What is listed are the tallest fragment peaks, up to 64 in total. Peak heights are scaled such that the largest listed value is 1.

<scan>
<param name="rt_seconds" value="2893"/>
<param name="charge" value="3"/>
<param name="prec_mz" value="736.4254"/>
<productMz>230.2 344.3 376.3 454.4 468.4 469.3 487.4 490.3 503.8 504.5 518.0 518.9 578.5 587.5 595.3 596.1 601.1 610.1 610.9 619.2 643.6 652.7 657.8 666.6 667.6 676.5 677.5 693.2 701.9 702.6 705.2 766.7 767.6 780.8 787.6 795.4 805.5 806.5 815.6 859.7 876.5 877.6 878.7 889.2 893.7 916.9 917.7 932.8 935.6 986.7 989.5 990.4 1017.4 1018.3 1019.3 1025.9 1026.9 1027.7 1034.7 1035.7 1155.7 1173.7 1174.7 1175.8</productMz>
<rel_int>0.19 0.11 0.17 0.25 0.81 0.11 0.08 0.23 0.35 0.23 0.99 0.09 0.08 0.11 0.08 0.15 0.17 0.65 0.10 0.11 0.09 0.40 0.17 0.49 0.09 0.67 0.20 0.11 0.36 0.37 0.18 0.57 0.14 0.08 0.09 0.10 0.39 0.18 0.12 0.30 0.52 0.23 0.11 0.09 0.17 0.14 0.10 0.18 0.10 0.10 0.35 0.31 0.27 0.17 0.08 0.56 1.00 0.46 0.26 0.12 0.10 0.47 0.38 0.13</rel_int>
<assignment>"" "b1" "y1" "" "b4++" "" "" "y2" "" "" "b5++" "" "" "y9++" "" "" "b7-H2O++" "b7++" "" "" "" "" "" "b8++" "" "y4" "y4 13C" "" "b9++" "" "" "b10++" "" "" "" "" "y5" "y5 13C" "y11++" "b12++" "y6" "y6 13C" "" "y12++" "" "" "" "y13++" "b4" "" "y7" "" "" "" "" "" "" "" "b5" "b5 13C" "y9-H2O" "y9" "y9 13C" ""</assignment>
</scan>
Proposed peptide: [+229.1629]-NSFK[+229.1629]VPSIAEGENK[+229.1629]
Reliability: 99%
Modifications: a TMT 6/10/11-plex tag on the N-terminus, a TMT 6/10/11-plex tag on K4 and a TMT 6/10/11-plex tag on K14; Formula: C90[13C]12H166N21[15N]3O29; Error: -1.0 ppm; Matched intensity: 56%; Cleavages seen: 11 of 13; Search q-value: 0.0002; From protein: Lysine-specific demethylase 4C (KDM4C, Q9H3R0); Measured neutral mass: 2206.254 Da; Residues the ladder does not order: P6-S7, G11-E12

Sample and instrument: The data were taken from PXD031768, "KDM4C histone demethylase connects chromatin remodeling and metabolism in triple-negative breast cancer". Sampled organism(s): Homo sapiens. Protease: trypsin. MS2 spectra: CID, acquired on LTQ Orbitrap Velos. Expect fragment mass errors of up to 0.5 m/z.